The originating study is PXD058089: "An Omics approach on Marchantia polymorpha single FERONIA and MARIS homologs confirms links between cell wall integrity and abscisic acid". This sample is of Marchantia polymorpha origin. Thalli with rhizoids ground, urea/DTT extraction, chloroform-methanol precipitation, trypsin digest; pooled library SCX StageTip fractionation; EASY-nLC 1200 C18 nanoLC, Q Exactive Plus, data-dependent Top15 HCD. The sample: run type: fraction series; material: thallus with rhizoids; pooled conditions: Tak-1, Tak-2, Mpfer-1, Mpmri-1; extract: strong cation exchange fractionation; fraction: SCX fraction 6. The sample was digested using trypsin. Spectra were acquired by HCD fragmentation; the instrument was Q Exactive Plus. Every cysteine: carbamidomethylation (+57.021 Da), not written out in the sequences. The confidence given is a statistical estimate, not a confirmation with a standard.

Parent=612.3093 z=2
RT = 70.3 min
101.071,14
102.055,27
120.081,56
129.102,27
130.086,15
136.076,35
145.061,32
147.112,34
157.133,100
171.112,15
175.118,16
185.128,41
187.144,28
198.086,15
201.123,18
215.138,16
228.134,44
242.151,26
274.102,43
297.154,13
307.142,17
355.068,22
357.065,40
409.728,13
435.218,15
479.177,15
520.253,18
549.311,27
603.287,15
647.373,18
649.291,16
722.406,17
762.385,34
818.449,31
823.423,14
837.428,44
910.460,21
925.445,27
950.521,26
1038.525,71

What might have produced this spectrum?
GGLAYLENVCK
Posterior probability: 99%

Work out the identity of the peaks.
  228.134 b3
  136.076 imm(Y)
  147.112 y1
  762.385 y6
  925.445 y7
  102.055 imm(E)
  129.102 y1-H2O
  242.151 internal GLA
  520.253 y4
  307.142 y2
  649.291 y5
  130.086 y1-NH3

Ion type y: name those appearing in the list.
y1, y2, y4, y5, y6 and y7.

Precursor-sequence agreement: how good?
Computed m/z 612.3081, giving +2.0 ppm error.